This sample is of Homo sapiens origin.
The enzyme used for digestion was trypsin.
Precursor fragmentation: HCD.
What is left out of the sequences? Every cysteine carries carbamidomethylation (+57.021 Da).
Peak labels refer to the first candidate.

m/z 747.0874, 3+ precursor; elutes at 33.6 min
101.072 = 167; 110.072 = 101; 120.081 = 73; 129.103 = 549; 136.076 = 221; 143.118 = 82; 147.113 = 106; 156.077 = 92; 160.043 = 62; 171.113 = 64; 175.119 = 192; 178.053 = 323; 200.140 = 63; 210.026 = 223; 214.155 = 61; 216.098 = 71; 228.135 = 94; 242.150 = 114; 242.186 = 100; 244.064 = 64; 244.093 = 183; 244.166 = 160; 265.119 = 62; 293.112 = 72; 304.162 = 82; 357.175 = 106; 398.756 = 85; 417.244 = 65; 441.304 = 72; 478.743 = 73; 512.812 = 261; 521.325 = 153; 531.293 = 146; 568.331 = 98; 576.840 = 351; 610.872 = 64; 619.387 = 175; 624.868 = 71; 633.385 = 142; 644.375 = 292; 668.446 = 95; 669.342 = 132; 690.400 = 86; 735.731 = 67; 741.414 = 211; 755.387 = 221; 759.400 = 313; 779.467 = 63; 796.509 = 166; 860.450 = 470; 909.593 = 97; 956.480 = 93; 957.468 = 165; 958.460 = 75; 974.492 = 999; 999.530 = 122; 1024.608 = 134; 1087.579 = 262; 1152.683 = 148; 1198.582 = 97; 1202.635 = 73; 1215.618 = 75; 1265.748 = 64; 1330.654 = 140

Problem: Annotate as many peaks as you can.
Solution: 101.072: immonium Q | 175.119: y_1 | 200.140: internal KA | 214.155: internal LQ-CO | 216.098: internal NT | 228.135: internal NL | 242.150: internal LQ | 242.186: b_2 | 244.093: internal DQ | 304.162: y_2 | 357.175: internal QID | 398.756: b_7²⁺ | 417.244: y_3 | 478.743: y_8-H2O²⁺ | 512.812: b_9²⁺ | 531.293: y_4 | 568.331: b_10-NH3²⁺ | 576.840: b_10²⁺ | 624.868: b_11-NH3²⁺ | 633.385: b_11²⁺ | 644.375: y_5 | 668.446: b_6 | 690.400: b_12²⁺ | 741.414: p-NH3³⁺ | 759.400: y_6 | 779.467: b_7-NH3 | 796.509: b_7 | 860.450: y_7 | 909.593: b_8 | 956.480: y_8-H2O | 957.468: y_8-NH3 | 974.492: y_8 | 999.530: y_17²⁺ | 1024.608: b_9 | 1087.579: y_9 | 1152.683: b_10 | 1215.618: y_10 | 1265.748: b_11 | 1330.654: y_11

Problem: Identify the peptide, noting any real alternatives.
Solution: LKKANLQIDQINTDLNLER
Certainty: 0.99

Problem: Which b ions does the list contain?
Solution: b2, b6, b7, b8, b9, b10, b11 and b12.